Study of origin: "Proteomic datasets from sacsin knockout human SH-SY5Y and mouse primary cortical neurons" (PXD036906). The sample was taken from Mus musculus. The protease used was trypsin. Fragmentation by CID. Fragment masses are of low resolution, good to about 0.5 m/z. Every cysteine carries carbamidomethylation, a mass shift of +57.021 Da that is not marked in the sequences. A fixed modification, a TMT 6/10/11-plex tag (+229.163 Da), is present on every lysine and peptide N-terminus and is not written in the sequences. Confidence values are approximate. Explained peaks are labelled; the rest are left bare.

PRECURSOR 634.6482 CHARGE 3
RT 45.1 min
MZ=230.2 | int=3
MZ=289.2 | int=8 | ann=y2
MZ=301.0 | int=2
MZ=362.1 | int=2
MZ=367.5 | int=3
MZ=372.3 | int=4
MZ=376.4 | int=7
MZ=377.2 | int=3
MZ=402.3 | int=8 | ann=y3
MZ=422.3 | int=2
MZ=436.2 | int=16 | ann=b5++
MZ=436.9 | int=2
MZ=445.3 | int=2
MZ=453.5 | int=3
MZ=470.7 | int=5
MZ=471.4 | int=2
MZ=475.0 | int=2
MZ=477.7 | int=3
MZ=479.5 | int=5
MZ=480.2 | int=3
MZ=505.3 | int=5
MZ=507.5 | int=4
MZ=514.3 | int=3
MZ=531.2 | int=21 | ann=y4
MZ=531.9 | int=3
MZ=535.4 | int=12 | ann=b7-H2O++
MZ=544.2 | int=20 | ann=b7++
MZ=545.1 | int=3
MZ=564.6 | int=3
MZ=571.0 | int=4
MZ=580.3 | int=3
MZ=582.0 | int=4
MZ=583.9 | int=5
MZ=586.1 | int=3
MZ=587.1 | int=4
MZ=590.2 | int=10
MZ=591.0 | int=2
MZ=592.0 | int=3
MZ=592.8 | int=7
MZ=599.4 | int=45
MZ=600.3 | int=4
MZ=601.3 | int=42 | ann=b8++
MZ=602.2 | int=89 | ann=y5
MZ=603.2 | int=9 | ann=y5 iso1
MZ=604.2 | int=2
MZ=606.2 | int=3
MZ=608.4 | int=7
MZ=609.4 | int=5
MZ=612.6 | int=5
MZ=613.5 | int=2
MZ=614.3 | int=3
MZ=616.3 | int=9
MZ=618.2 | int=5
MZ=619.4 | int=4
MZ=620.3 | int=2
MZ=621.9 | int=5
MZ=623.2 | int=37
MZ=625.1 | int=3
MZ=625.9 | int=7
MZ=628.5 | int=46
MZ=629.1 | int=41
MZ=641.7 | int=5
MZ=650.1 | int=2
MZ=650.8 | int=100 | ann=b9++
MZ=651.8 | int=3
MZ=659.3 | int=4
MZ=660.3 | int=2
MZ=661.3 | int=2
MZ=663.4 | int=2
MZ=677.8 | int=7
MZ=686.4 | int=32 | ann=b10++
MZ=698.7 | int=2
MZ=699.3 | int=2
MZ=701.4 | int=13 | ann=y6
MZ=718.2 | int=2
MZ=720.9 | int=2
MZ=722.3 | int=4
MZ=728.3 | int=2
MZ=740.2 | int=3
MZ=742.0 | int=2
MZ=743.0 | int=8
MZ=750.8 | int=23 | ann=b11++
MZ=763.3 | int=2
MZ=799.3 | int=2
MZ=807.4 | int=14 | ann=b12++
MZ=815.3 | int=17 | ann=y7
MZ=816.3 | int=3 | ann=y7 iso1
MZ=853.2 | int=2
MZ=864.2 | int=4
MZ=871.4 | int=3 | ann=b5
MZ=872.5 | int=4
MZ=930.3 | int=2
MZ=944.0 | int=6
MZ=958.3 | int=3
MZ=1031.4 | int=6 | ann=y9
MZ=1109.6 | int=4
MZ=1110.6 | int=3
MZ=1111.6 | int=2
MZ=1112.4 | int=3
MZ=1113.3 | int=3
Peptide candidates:
1. HFNDQSENVAEINR	0.99
Molecular formula: C77[13C]4H125N24[15N]O28
Error: -0.1 ppm
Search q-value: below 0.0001
Protein: Peroxisomal ATPase PEX1 (Pex1, Q5BL07)
Protein positions: 65-78
Taxon: Mus musculus
Neutral mass: 1900.923 Da
Order not shown by the fragments: H1-Q5, S6-E7, N13-R14